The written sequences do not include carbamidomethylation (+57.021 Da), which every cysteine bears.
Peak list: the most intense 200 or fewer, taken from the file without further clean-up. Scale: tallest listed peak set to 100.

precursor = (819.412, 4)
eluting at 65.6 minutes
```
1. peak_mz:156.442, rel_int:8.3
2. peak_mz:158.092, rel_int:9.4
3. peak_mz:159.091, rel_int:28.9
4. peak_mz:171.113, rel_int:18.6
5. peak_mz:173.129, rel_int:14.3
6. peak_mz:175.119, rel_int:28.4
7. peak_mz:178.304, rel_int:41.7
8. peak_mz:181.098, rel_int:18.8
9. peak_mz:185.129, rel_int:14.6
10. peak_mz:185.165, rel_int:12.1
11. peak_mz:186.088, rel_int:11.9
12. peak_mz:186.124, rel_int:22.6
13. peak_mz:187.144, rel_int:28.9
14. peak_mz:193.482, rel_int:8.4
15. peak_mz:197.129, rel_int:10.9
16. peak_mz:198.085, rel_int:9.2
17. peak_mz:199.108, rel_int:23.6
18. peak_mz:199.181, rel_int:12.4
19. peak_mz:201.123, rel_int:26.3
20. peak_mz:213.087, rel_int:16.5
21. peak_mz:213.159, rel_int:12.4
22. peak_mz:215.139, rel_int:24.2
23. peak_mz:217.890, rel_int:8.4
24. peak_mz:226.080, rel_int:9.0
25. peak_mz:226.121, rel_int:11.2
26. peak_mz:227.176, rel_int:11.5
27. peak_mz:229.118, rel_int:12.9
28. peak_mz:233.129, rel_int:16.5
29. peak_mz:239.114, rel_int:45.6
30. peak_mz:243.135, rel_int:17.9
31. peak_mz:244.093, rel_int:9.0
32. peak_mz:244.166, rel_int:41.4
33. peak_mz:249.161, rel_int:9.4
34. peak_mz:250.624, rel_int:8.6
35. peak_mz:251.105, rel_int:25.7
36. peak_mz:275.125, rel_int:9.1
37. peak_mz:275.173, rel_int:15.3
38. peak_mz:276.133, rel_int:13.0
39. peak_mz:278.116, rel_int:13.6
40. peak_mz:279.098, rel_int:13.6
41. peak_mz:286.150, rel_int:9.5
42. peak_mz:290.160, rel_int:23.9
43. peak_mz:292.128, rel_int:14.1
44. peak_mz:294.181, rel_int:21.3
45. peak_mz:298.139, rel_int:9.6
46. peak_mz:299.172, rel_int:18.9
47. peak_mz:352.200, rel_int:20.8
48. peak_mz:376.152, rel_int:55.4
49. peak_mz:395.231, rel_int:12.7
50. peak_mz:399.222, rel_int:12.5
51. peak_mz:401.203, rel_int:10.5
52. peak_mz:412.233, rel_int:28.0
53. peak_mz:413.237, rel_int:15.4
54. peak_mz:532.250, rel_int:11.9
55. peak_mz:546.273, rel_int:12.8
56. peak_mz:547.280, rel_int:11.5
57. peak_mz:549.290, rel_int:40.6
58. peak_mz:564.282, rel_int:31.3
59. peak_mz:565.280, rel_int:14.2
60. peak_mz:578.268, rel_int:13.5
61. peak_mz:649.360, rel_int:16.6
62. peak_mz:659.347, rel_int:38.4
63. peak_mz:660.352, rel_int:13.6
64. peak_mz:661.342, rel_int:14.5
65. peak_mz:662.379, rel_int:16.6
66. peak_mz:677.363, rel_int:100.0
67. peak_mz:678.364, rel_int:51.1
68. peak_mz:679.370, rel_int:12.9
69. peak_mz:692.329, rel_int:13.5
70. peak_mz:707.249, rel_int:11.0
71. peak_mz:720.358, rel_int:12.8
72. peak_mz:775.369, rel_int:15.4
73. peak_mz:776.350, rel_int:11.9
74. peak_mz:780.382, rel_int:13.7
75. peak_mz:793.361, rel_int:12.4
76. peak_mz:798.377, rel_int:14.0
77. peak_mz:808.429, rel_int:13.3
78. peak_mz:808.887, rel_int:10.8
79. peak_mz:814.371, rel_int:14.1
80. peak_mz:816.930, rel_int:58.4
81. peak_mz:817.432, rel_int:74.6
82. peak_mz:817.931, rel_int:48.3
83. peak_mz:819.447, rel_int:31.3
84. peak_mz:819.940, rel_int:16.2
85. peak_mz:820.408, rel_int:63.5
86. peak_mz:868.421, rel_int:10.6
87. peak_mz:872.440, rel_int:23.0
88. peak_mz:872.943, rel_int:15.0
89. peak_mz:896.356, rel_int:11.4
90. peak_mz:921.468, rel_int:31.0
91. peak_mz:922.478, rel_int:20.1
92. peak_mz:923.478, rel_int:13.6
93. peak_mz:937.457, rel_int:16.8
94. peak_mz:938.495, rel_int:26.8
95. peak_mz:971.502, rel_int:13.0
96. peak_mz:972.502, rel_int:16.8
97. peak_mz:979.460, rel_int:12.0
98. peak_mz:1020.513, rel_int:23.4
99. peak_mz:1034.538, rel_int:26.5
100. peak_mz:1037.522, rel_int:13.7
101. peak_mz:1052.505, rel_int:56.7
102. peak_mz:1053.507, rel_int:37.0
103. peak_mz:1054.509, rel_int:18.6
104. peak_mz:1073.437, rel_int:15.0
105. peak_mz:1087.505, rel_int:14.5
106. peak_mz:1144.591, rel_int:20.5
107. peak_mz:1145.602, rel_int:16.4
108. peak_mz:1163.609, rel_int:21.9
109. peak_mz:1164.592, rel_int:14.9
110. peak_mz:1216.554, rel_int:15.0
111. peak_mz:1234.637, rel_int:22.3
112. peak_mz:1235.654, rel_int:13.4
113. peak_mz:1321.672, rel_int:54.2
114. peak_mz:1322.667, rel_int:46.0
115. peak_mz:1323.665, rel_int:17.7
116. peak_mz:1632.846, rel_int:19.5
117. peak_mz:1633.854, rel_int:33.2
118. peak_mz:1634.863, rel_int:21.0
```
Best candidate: HTLPDLPYDYDALQPTISAEIMQLHHQK (almost certain)
Formula: C147H224N38O45S | Theoretical neutral mass: 3273.6128 Da | Matched intensity: 49% | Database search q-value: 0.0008
Peak assignments: b2 (239.114) | y2 (275.173) | b3 (352.200) | internal PYD (376.152) | internal PTIS (399.222) | internal ISAE (401.203) | y3 (412.233) | y3 M+1 (413.237) | b5-H2O (546.273) | y4 (549.290) | b5 (564.282) | b6-H2O (659.347) | b6-H2O M+1 (660.352) | y11(2+) (661.342) | y5 (662.379) | b6 (677.363) | b6 M+1 (678.364) | b6 M+2 (679.370) | b12-H2O(2+) (692.329) | y14-NH3(2+) (808.429) | y14(2+) (816.930) | y14(2+) M+1 (817.432) | y14(2+) M+2 (817.931) | y15-NH3(2+) (872.440) | y15-NH3(2+) M+1 (872.943) | y7 (921.468) | y7 M+1 (922.478) | y7 M+2 (923.478) | y8 (1034.538) | b9 (1052.505) | b9 M+1 (1053.507) | b9 M+2 (1054.509) | y9 (1163.609) | y10 (1234.637) | y11 (1321.672) | y11 M+1 (1322.667) | y11 M+2 (1323.665) | y14 (1632.846) | y14 M+1 (1633.854) | y14 M+2 (1634.863)

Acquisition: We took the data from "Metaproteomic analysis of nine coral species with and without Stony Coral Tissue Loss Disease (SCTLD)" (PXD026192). Sample conditions: organism: Meandrina meandrites; material: coral nubbin (tissue with skeleton). Proteolysis: trypsin. Acquisition was done on Orbitrap Fusion Lumos.